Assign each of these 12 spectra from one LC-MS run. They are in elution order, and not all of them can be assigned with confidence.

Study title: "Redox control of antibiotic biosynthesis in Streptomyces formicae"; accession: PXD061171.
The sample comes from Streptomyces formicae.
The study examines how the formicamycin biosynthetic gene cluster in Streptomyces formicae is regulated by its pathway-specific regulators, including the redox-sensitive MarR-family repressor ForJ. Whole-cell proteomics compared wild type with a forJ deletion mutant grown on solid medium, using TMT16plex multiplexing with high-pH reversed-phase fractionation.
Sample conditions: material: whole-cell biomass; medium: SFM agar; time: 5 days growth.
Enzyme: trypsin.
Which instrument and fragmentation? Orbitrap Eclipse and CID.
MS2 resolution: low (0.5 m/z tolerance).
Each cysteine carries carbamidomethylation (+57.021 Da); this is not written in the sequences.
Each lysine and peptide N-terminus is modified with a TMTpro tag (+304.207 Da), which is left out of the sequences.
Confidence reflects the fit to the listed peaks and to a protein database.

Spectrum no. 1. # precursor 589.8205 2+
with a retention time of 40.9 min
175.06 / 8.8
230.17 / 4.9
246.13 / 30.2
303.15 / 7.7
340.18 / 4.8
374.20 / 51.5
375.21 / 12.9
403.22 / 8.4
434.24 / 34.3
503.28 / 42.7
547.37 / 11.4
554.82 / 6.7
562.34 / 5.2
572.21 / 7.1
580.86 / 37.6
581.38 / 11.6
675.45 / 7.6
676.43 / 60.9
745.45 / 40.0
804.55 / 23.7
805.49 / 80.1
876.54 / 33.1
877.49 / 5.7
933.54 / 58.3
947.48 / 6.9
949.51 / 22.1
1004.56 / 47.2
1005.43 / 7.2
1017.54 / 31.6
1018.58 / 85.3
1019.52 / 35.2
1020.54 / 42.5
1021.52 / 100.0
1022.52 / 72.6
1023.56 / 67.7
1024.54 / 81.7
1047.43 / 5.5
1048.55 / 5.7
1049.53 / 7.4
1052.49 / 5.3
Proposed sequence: ELEEAQR
Match confidence: 0.99
Not ruled out: none found
Mass error: +0.1 ppm; Protein's organism: Streptomyces formicae; Observed mass: 1177.626 Da
Peak labels:
175.06 / 8.8 = y(1)
230.17 / 4.9 = ?
246.13 / 30.2 = ?
303.15 / 7.7 = y(2)
340.18 / 4.8 = ?
374.20 / 51.5 = y(3)
375.21 / 12.9 = y(3) iso1
403.22 / 8.4 = ?
434.24 / 34.3 = b(1)
503.28 / 42.7 = y(4)
547.37 / 11.4 = b(2)
554.82 / 6.7 = ?
562.34 / 5.2 = ?
572.21 / 7.1 = ?
580.86 / 37.6 = parent-H2O^2
581.38 / 11.6 = ?
675.45 / 7.6 = ?
676.43 / 60.9 = b(3)
745.45 / 40.0 = y(6)
804.55 / 23.7 = ?
805.49 / 80.1 = b(4)
876.54 / 33.1 = b(5)
877.49 / 5.7 = b(5) iso1
933.54 / 58.3 = ?
947.48 / 6.9 = ?
949.51 / 22.1 = ?
1004.56 / 47.2 = b(6)
1005.43 / 7.2 = b(6) iso1
1017.54 / 31.6 = ?
1018.58 / 85.3 = ?
1019.52 / 35.2 = ?
1020.54 / 42.5 = ?
1021.52 / 100.0 = ?
1022.52 / 72.6 = ?
1023.56 / 67.7 = ?
1024.54 / 81.7 = ?
1047.43 / 5.5 = ?
1048.55 / 5.7 = ?
1049.53 / 7.4 = ?
1052.49 / 5.3 = ?

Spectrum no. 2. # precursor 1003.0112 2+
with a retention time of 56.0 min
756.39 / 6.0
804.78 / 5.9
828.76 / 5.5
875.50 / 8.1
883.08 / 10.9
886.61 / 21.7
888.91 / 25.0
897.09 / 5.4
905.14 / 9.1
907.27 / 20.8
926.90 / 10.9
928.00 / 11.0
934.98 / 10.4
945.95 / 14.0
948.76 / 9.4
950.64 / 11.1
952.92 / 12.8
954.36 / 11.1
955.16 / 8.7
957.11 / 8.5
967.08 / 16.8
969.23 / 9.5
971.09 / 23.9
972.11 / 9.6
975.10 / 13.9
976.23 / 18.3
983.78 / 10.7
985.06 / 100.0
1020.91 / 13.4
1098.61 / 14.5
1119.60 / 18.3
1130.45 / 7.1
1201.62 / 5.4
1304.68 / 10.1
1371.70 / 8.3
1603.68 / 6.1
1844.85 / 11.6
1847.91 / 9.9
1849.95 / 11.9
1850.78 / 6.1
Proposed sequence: TVEGLAEDGQPSDVQR
Match confidence: 0.90
Not ruled out: none found
Mass error: -0.3 ppm; Protein's organism: Streptomyces formicae; Observed mass: 2004.008 Da
Peak labels:
756.39 / 6.0 = ?
804.78 / 5.9 = b(5)
828.76 / 5.5 = ?
875.50 / 8.1 = b(6)
883.08 / 10.9 = ?
886.61 / 21.7 = y(8)
888.91 / 25.0 = ?
897.09 / 5.4 = ?
905.14 / 9.1 = ?
907.27 / 20.8 = ?
926.90 / 10.9 = ?
928.00 / 11.0 = ?
934.98 / 10.4 = ?
945.95 / 14.0 = ?
948.76 / 9.4 = ?
950.64 / 11.1 = ?
952.92 / 12.8 = ?
954.36 / 11.1 = ?
955.16 / 8.7 = ?
957.11 / 8.5 = ?
967.08 / 16.8 = ?
969.23 / 9.5 = ?
971.09 / 23.9 = ?
972.11 / 9.6 = ?
975.10 / 13.9 = ?
976.23 / 18.3 = ?
983.78 / 10.7 = ?
985.06 / 100.0 = ?
1020.91 / 13.4 = ?
1098.61 / 14.5 = ?
1119.60 / 18.3 = b(8)
1130.45 / 7.1 = y(10)
1201.62 / 5.4 = y(11)
1304.68 / 10.1 = b(10)
1371.70 / 8.3 = y(13)
1603.68 / 6.1 = b(13)
1844.85 / 11.6 = ?
1847.91 / 9.9 = ?
1849.95 / 11.9 = ?
1850.78 / 6.1 = ?

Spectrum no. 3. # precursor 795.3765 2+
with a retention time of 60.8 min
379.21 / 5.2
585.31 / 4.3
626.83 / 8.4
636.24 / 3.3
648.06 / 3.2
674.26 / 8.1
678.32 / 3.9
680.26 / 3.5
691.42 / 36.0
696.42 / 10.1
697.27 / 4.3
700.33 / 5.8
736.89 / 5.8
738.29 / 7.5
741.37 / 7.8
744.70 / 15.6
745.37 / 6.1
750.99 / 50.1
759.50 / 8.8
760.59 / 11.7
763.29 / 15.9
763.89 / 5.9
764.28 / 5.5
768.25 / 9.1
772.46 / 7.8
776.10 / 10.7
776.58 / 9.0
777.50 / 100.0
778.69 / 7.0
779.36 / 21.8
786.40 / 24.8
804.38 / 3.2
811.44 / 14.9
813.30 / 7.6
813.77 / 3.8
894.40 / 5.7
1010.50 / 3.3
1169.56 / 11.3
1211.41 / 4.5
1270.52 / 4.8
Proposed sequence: EFDDTPSDFGR
Match confidence: 0.90
Not ruled out: none found
Mass error: +3.4 ppm; Protein's organism: Streptomyces formicae; Observed mass: 1588.738 Da
Peak labels:
379.21 / 5.2 = y(3)
585.31 / 4.3 = ?
626.83 / 8.4 = ?
636.24 / 3.3 = ?
648.06 / 3.2 = ?
674.26 / 8.1 = ?
678.32 / 3.9 = ?
680.26 / 3.5 = ?
691.42 / 36.0 = ?
696.42 / 10.1 = b(3)
697.27 / 4.3 = b(3) iso1
700.33 / 5.8 = ?
736.89 / 5.8 = ?
738.29 / 7.5 = ?
741.37 / 7.8 = ?
744.70 / 15.6 = ?
745.37 / 6.1 = ?
750.99 / 50.1 = ?
759.50 / 8.8 = ?
760.59 / 11.7 = ?
763.29 / 15.9 = ?
763.89 / 5.9 = ?
764.28 / 5.5 = ?
768.25 / 9.1 = ?
772.46 / 7.8 = ?
776.10 / 10.7 = ?
776.58 / 9.0 = ?
777.50 / 100.0 = ?
778.69 / 7.0 = ?
779.36 / 21.8 = y(7)
786.40 / 24.8 = parent-H2O^2
804.38 / 3.2 = ?
811.44 / 14.9 = b(4)
813.30 / 7.6 = ?
813.77 / 3.8 = ?
894.40 / 5.7 = ?
1010.50 / 3.3 = ?
1169.56 / 11.3 = ?
1211.41 / 4.5 = b(8)
1270.52 / 4.8 = ?

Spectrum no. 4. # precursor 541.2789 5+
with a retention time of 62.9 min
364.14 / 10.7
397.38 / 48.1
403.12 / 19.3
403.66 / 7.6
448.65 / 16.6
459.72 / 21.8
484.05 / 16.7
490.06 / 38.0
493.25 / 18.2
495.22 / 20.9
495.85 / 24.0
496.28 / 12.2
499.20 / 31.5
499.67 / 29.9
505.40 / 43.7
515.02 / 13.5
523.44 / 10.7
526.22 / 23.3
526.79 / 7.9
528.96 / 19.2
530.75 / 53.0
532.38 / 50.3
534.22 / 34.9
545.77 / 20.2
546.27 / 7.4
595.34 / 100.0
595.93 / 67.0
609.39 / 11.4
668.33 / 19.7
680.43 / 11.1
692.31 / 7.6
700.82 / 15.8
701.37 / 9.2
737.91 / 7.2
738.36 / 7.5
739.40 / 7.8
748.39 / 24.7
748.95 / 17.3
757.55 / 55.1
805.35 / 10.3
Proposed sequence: LHGSENQGTDGLVTAIHGSYWR
Match confidence: 0.90
Not ruled out: none found
Mass error: +1.8 ppm; Protein's organism: Streptomyces formicae; Observed mass: 2701.358 Da
Peak labels:
364.14 / 10.7 = ?
397.38 / 48.1 = ?
403.12 / 19.3 = ?
403.66 / 7.6 = ?
448.65 / 16.6 = ?
459.72 / 21.8 = y(7)^2
484.05 / 16.7 = ?
490.06 / 38.0 = ?
493.25 / 18.2 = ?
495.22 / 20.9 = y(8)^2
495.85 / 24.0 = ?
496.28 / 12.2 = ?
499.20 / 31.5 = ?
499.67 / 29.9 = ?
505.40 / 43.7 = ?
515.02 / 13.5 = ?
523.44 / 10.7 = ?
526.22 / 23.3 = y(14)^3
526.79 / 7.9 = ?
528.96 / 19.2 = ?
530.75 / 53.0 = ?
532.38 / 50.3 = ?
534.22 / 34.9 = ?
545.77 / 20.2 = y(9)^2
546.27 / 7.4 = ?
595.34 / 100.0 = y(10)^2
595.93 / 67.0 = ?
609.39 / 11.4 = ?
668.33 / 19.7 = y(5)
680.43 / 11.1 = y(12)^2
692.31 / 7.6 = ?
700.82 / 15.8 = b(11)^2
701.37 / 9.2 = ?
737.91 / 7.2 = ?
738.36 / 7.5 = y(13)^2
739.40 / 7.8 = ?
748.39 / 24.7 = b(12)-H2O^2
748.95 / 17.3 = ?
757.55 / 55.1 = b(12)^2
805.35 / 10.3 = y(6)

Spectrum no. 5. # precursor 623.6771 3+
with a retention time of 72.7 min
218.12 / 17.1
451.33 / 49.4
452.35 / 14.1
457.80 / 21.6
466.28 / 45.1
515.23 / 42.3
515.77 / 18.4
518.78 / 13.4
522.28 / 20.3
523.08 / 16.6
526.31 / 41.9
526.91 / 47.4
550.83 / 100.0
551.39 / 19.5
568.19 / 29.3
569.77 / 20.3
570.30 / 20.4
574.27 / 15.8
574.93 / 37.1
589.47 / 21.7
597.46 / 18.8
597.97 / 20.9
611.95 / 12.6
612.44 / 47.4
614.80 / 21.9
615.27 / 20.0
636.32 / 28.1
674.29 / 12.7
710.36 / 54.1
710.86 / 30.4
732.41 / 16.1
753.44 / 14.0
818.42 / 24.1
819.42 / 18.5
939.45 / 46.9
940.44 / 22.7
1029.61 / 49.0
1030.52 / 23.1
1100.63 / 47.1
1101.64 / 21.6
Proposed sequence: SFTLLNASGGNAGTVR
Match confidence: 0.90
Not ruled out: none found
Mass error: +1.0 ppm; Protein's organism: Streptomyces formicae; Observed mass: 1868.009 Da
Peak labels:
218.12 / 17.1 = ?
451.33 / 49.4 = ?
452.35 / 14.1 = ?
457.80 / 21.6 = ?
466.28 / 45.1 = ?
515.23 / 42.3 = ?
515.77 / 18.4 = ?
518.78 / 13.4 = ?
522.28 / 20.3 = ?
523.08 / 16.6 = ?
526.31 / 41.9 = ?
526.91 / 47.4 = ?
550.83 / 100.0 = ?
551.39 / 19.5 = ?
568.19 / 29.3 = ?
569.77 / 20.3 = ?
570.30 / 20.4 = b(8)^2
574.27 / 15.8 = ?
574.93 / 37.1 = ?
589.47 / 21.7 = b(9)-H2O^2
597.46 / 18.8 = ?
597.97 / 20.9 = ?
611.95 / 12.6 = ?
612.44 / 47.4 = a(3)
614.80 / 21.9 = ?
615.27 / 20.0 = y(13)^2
636.32 / 28.1 = ?
674.29 / 12.7 = y(7)
710.36 / 54.1 = b(12)-H2O^2
710.86 / 30.4 = ?
732.41 / 16.1 = ?
753.44 / 14.0 = b(4)
818.42 / 24.1 = y(9)
819.42 / 18.5 = ?
939.45 / 46.9 = ?
940.44 / 22.7 = ?
1029.61 / 49.0 = ?
1030.52 / 23.1 = ?
1100.63 / 47.1 = ?
1101.64 / 21.6 = ?

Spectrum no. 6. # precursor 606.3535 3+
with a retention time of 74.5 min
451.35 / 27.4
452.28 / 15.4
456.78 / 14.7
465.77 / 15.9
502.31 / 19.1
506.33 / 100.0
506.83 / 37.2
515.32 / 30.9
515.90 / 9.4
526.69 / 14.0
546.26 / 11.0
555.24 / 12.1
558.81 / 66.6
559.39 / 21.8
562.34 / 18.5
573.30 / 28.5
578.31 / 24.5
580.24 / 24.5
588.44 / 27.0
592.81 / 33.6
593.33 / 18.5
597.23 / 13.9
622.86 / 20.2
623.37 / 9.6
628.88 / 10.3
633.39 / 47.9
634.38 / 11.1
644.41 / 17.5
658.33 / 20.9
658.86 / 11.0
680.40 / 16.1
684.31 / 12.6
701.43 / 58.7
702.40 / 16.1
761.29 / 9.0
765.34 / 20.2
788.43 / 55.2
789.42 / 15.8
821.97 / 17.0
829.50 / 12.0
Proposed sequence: AGTVPVTVSGAADVLR
Match confidence: 0.90
Not ruled out: none found
Mass error: +0.4 ppm; Protein's organism: Streptomyces formicae; Observed mass: 1816.039 Da
Peak labels:
451.35 / 27.4 = ?
452.28 / 15.4 = ?
456.78 / 14.7 = ?
465.77 / 15.9 = ?
502.31 / 19.1 = y(4)
506.33 / 100.0 = a(3)
506.83 / 37.2 = ?
515.32 / 30.9 = b(8)^2
515.90 / 9.4 = ?
526.69 / 14.0 = ?
546.26 / 11.0 = ?
555.24 / 12.1 = ?
558.81 / 66.6 = b(9)^2
559.39 / 21.8 = ?
562.34 / 18.5 = ?
573.30 / 28.5 = y(5)
578.31 / 24.5 = ?
580.24 / 24.5 = ?
588.44 / 27.0 = ?
592.81 / 33.6 = y(12)^2
593.33 / 18.5 = ?
597.23 / 13.9 = ?
622.86 / 20.2 = b(11)^2
623.37 / 9.6 = ?
628.88 / 10.3 = ?
633.39 / 47.9 = b(4)
634.38 / 11.1 = b(4) iso1
644.41 / 17.5 = y(6)
658.33 / 20.9 = ?
658.86 / 11.0 = ?
680.40 / 16.1 = ?
684.31 / 12.6 = ?
701.43 / 58.7 = y(7)
702.40 / 16.1 = y(7) iso1
761.29 / 9.0 = ?
765.34 / 20.2 = ?
788.43 / 55.2 = y(8)
789.42 / 15.8 = y(8) iso1
821.97 / 17.0 = b(15)^2
829.50 / 12.0 = b(6)

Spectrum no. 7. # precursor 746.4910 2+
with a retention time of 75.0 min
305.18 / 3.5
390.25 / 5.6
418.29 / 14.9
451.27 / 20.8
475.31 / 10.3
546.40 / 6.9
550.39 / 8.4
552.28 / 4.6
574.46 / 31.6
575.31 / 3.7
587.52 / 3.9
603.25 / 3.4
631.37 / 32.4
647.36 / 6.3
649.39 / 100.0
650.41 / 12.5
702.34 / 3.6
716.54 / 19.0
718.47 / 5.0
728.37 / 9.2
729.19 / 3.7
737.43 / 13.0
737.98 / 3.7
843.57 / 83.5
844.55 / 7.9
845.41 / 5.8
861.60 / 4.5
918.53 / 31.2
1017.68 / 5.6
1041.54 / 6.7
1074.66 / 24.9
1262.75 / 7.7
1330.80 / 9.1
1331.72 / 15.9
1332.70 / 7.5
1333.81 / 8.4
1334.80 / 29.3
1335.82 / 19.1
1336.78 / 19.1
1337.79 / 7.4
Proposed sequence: LGVGIVPTK
Match confidence: 0.65
Not ruled out: LGVGLVPTK [0.30]
Observed mass: 1490.967 Da
Peak labels, assuming the first:
305.18 / 3.5 = ?
390.25 / 5.6 = a(1)
418.29 / 14.9 = b(1)
451.27 / 20.8 = y(1)
475.31 / 10.3 = b(2)
546.40 / 6.9 = a(3)
550.39 / 8.4 = ?
552.28 / 4.6 = y(2)
574.46 / 31.6 = b(3)
575.31 / 3.7 = b(3) iso1
587.52 / 3.9 = ?
603.25 / 3.4 = ?
631.37 / 32.4 = b(4)
647.36 / 6.3 = ?
649.39 / 100.0 = y(3)
650.41 / 12.5 = y(3) iso1
702.34 / 3.6 = ?
716.54 / 19.0 = a(5)
718.47 / 5.0 = ?
728.37 / 9.2 = ?
729.19 / 3.7 = ?
737.43 / 13.0 = parent-H2O^2
737.98 / 3.7 = ?
843.57 / 83.5 = b(6)
844.55 / 7.9 = ?
845.41 / 5.8 = ?
861.60 / 4.5 = y(5)
918.53 / 31.2 = y(6)
1017.68 / 5.6 = y(7)
1041.54 / 6.7 = b(8)
1074.66 / 24.9 = y(8)
1262.75 / 7.7 = ?
1330.80 / 9.1 = ?
1331.72 / 15.9 = ?
1332.70 / 7.5 = ?
1333.81 / 8.4 = ?
1334.80 / 29.3 = ?
1335.82 / 19.1 = ?
1336.78 / 19.1 = ?
1337.79 / 7.4 = ?

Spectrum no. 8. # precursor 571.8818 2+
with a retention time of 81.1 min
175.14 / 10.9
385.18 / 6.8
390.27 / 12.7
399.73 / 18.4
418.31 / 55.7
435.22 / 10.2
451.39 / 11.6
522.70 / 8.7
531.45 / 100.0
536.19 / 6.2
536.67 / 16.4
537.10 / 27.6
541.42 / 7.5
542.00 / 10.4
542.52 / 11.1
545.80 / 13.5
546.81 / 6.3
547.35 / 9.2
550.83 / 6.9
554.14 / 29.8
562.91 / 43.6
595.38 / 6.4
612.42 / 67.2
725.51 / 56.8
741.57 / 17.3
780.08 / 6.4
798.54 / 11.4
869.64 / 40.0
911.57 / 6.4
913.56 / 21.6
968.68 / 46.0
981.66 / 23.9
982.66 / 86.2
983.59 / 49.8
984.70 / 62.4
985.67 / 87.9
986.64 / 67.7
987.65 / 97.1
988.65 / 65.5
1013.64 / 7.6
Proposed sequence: LIPLGAVR
Match confidence: 0.99
Not ruled out: none found
Mass error: -1.5 ppm; Protein's organism: Streptomyces formicae; Observed mass: 1141.749 Da
Peak labels:
175.14 / 10.9 = y(1)
385.18 / 6.8 = y(4)-NH3
390.27 / 12.7 = a(1)
399.73 / 18.4 = ?
418.31 / 55.7 = b(1)
435.22 / 10.2 = ?
451.39 / 11.6 = ?
522.70 / 8.7 = ?
531.45 / 100.0 = b(2)
536.19 / 6.2 = ?
536.67 / 16.4 = ?
537.10 / 27.6 = ?
541.42 / 7.5 = ?
542.00 / 10.4 = ?
542.52 / 11.1 = ?
545.80 / 13.5 = ?
546.81 / 6.3 = ?
547.35 / 9.2 = ?
550.83 / 6.9 = ?
554.14 / 29.8 = ?
562.91 / 43.6 = parent-H2O^2
595.38 / 6.4 = y(6)-NH3
612.42 / 67.2 = y(6)
725.51 / 56.8 = y(7)
741.57 / 17.3 = b(4)
780.08 / 6.4 = ?
798.54 / 11.4 = b(5)
869.64 / 40.0 = b(6)
911.57 / 6.4 = ?
913.56 / 21.6 = ?
968.68 / 46.0 = b(7)
981.66 / 23.9 = ?
982.66 / 86.2 = ?
983.59 / 49.8 = ?
984.70 / 62.4 = ?
985.67 / 87.9 = ?
986.64 / 67.7 = ?
987.65 / 97.1 = ?
988.65 / 65.5 = ?
1013.64 / 7.6 = ?

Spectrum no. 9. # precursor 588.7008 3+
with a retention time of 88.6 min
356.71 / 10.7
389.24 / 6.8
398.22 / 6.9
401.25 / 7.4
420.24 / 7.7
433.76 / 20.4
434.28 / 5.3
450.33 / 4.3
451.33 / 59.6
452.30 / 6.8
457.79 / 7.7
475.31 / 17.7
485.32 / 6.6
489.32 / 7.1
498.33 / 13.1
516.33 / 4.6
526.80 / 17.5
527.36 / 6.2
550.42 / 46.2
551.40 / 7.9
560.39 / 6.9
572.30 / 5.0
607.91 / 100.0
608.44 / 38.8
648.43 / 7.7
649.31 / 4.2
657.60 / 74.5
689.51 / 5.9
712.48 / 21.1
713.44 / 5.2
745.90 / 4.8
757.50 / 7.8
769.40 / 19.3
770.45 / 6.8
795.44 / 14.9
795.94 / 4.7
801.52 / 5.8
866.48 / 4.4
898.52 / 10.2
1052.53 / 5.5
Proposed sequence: AIVNVLDNAVK
Match confidence: 0.75
Not ruled out: ALVNVLDNAVK [0.15]
Observed mass: 1763.081 Da
Peak labels, assuming the first:
356.71 / 10.7 = ?
389.24 / 6.8 = ?
398.22 / 6.9 = ?
401.25 / 7.4 = b(5)^2
420.24 / 7.7 = ?
433.76 / 20.4 = ?
434.28 / 5.3 = y(1)-NH3
450.33 / 4.3 = ?
451.33 / 59.6 = y(1)
452.30 / 6.8 = y(1) iso1
457.79 / 7.7 = b(6)^2
475.31 / 17.7 = ?
485.32 / 6.6 = ?
489.32 / 7.1 = b(2)
498.33 / 13.1 = ?
516.33 / 4.6 = ?
526.80 / 17.5 = ?
527.36 / 6.2 = ?
550.42 / 46.2 = y(2)
551.40 / 7.9 = y(2) iso1
560.39 / 6.9 = a(3)
572.30 / 5.0 = b(8)^2
607.91 / 100.0 = b(9)^2
608.44 / 38.8 = ?
648.43 / 7.7 = b(10)-H2O^2
649.31 / 4.2 = ?
657.60 / 74.5 = b(10)^2
689.51 / 5.9 = ?
712.48 / 21.1 = ?
713.44 / 5.2 = ?
745.90 / 4.8 = ?
757.50 / 7.8 = ?
769.40 / 19.3 = ?
770.45 / 6.8 = ?
795.44 / 14.9 = ?
795.94 / 4.7 = ?
801.52 / 5.8 = b(5)
866.48 / 4.4 = ?
898.52 / 10.2 = ?
1052.53 / 5.5 = ?

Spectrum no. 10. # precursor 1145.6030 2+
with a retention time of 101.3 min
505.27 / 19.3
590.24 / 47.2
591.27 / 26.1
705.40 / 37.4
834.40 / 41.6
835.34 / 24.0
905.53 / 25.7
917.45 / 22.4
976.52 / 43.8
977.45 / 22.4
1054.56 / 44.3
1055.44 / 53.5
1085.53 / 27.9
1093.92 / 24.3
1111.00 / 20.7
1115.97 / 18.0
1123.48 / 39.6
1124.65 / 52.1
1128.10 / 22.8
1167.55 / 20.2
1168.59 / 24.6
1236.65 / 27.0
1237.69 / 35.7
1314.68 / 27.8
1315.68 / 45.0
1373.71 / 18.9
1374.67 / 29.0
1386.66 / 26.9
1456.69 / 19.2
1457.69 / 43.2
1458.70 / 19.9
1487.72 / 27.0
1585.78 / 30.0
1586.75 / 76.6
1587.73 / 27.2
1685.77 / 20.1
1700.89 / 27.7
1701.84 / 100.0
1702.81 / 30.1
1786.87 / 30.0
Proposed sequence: AETVEAAFLHLVDQADTR
Match confidence: 0.99
Not ruled out: none found
Mass error: -0.5 ppm; Protein's organism: Streptomyces formicae; Observed mass: 2289.191 Da
Peak labels:
505.27 / 19.3 = b(2)
590.24 / 47.2 = y(5)
591.27 / 26.1 = ?
705.40 / 37.4 = b(4) or y(6)
834.40 / 41.6 = b(5)
835.34 / 24.0 = b(5) iso1
905.53 / 25.7 = b(6)
917.45 / 22.4 = y(8)
976.52 / 43.8 = b(7)
977.45 / 22.4 = b(7) iso1
1054.56 / 44.3 = y(9)
1055.44 / 53.5 = ?
1085.53 / 27.9 = ?
1093.92 / 24.3 = ?
1111.00 / 20.7 = ?
1115.97 / 18.0 = ?
1123.48 / 39.6 = b(8)
1124.65 / 52.1 = ?
1128.10 / 22.8 = ?
1167.55 / 20.2 = y(10)
1168.59 / 24.6 = ?
1236.65 / 27.0 = b(9)
1237.69 / 35.7 = ?
1314.68 / 27.8 = y(11)
1315.68 / 45.0 = ?
1373.71 / 18.9 = b(10)
1374.67 / 29.0 = ?
1386.66 / 26.9 = ?
1456.69 / 19.2 = y(13)
1457.69 / 43.2 = ?
1458.70 / 19.9 = ?
1487.72 / 27.0 = ?
1585.78 / 30.0 = y(14)
1586.75 / 76.6 = ?
1587.73 / 27.2 = ?
1685.77 / 20.1 = ?
1700.89 / 27.7 = b(13)
1701.84 / 100.0 = ?
1702.81 / 30.1 = ?
1786.87 / 30.0 = ?

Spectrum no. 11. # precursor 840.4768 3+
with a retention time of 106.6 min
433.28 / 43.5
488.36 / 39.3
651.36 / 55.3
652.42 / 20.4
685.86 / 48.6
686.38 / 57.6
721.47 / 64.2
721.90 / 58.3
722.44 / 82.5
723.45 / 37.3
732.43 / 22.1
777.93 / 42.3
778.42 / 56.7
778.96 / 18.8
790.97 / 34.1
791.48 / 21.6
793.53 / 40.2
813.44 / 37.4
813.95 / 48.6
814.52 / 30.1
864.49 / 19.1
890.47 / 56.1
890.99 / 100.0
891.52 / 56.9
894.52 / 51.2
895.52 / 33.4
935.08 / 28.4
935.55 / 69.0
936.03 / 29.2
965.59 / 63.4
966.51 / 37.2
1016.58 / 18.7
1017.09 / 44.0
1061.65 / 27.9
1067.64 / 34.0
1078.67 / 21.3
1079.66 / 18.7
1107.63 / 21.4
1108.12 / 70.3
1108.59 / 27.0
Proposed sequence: QPLSGPTSLNAAIATAAYTVLR
Match confidence: 0.90
Not ruled out: none found
Mass error: +0.2 ppm; Protein's organism: Streptomyces formicae; Observed mass: 2518.409 Da
Peak labels:
433.28 / 43.5 = b(1)
488.36 / 39.3 = y(4)
651.36 / 55.3 = y(5)
652.42 / 20.4 = y(5) iso1
685.86 / 48.6 = ?
686.38 / 57.6 = b(11)^2
721.47 / 64.2 = b(12)^2
721.90 / 58.3 = ?
722.44 / 82.5 = y(6)
723.45 / 37.3 = y(6) iso1
732.43 / 22.1 = ?
777.93 / 42.3 = ?
778.42 / 56.7 = b(13)^2
778.96 / 18.8 = ?
790.97 / 34.1 = ?
791.48 / 21.6 = ?
793.53 / 40.2 = y(7)
813.44 / 37.4 = ?
813.95 / 48.6 = b(14)^2
814.52 / 30.1 = ?
864.49 / 19.1 = ?
890.47 / 56.1 = ?
890.99 / 100.0 = ?
891.52 / 56.9 = ?
894.52 / 51.2 = y(8)
895.52 / 33.4 = ?
935.08 / 28.4 = b(17)^2
935.55 / 69.0 = ?
936.03 / 29.2 = ?
965.59 / 63.4 = y(9)
966.51 / 37.2 = y(9) iso1
1016.58 / 18.7 = b(18)^2
1017.09 / 44.0 = ?
1061.65 / 27.9 = y(10)-NH3
1067.64 / 34.0 = ?
1078.67 / 21.3 = y(10)
1079.66 / 18.7 = ?
1107.63 / 21.4 = b(20)-H2O^2
1108.12 / 70.3 = ?
1108.59 / 27.0 = ?

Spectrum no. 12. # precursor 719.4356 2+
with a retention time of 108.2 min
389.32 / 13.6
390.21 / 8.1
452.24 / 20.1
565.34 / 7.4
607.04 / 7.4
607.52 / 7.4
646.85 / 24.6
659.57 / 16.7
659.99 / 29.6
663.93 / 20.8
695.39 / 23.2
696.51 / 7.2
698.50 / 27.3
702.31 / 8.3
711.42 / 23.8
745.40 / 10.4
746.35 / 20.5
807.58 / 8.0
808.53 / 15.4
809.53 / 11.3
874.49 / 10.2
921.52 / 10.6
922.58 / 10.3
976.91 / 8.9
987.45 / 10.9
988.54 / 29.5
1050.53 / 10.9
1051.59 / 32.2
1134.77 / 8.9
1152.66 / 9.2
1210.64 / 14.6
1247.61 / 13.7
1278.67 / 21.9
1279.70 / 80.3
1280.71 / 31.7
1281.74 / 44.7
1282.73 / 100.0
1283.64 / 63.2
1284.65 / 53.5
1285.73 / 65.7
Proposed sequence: FLELLETIR
Match confidence: 0.90
Not ruled out: none found
Mass error: +0.2 ppm; Protein's organism: Streptomyces formicae; Observed mass: 1436.857 Da
Peak labels:
389.32 / 13.6 = y(3)
390.21 / 8.1 = ?
452.24 / 20.1 = b(1)
565.34 / 7.4 = b(2)
607.04 / 7.4 = ?
607.52 / 7.4 = ?
646.85 / 24.6 = ?
659.57 / 16.7 = ?
659.99 / 29.6 = ?
663.93 / 20.8 = ?
695.39 / 23.2 = ?
696.51 / 7.2 = ?
698.50 / 27.3 = ?
702.31 / 8.3 = ?
711.42 / 23.8 = ?
745.40 / 10.4 = ?
746.35 / 20.5 = ?
807.58 / 8.0 = b(4)
808.53 / 15.4 = ?
809.53 / 11.3 = ?
874.49 / 10.2 = ?
921.52 / 10.6 = ?
922.58 / 10.3 = ?
976.91 / 8.9 = ?
987.45 / 10.9 = ?
988.54 / 29.5 = ?
1050.53 / 10.9 = ?
1051.59 / 32.2 = ?
1134.77 / 8.9 = ?
1152.66 / 9.2 = ?
1210.64 / 14.6 = ?
1247.61 / 13.7 = ?
1278.67 / 21.9 = ?
1279.70 / 80.3 = ?
1280.71 / 31.7 = ?
1281.74 / 44.7 = ?
1282.73 / 100.0 = ?
1283.64 / 63.2 = ?
1284.65 / 53.5 = ?
1285.73 / 65.7 = ?